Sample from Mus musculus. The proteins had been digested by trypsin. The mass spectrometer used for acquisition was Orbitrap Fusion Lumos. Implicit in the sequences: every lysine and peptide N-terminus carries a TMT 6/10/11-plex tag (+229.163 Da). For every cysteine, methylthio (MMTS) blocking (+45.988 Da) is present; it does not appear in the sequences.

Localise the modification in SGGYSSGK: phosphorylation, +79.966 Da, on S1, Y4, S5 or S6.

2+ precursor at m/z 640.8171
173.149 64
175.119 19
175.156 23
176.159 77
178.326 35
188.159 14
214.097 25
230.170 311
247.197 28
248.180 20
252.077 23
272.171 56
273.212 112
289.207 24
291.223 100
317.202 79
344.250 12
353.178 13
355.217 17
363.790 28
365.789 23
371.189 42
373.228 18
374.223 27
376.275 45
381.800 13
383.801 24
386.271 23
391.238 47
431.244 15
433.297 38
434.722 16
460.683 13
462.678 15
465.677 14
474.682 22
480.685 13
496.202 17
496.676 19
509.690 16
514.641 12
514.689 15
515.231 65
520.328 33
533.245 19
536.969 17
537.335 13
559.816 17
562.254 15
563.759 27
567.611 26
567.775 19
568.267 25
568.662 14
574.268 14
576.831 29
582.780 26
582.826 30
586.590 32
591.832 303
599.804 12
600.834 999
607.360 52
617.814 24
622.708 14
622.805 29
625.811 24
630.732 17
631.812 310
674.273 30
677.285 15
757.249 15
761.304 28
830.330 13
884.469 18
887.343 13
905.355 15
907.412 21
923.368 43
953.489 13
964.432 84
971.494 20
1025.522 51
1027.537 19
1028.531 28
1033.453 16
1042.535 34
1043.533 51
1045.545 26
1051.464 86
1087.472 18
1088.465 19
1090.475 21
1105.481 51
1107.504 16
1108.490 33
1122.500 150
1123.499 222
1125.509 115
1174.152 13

It is Y4, and not S5, that fits y4 at 607.360 and b4 at 674.273. The ions y3 at 520.328, y4 at 607.360 and b4 at 674.273 fit Y4 and not S6. The ion evidence from b1 at 317.202, b2 at 374.223 and y7 at 964.432 matches a modified Y4 and not a modification on S1. The modification sits at Y4, so the peptide is SGGY(ph)SSGK.

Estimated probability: 99%
Ions assigned: y1 +K (376.275) | y2 +G (433.297) | y3 +S (520.328) | y4 +S (607.360) | y6 +GY(ph) (907.412) | y7 +G (964.432) | b1 +S (317.202) | b2 +G (374.223) | b3 +G (431.244) | b4 +Y(ph) (674.273) | b5 +S (761.304) | b7 +SG (905.355) | b6-H2O (830.330) | b7-H2O (887.343) | a1 (289.207) | precursor-H3PO4++ (591.832) | precursor-H2O++ (631.812) | whole tag (230.170)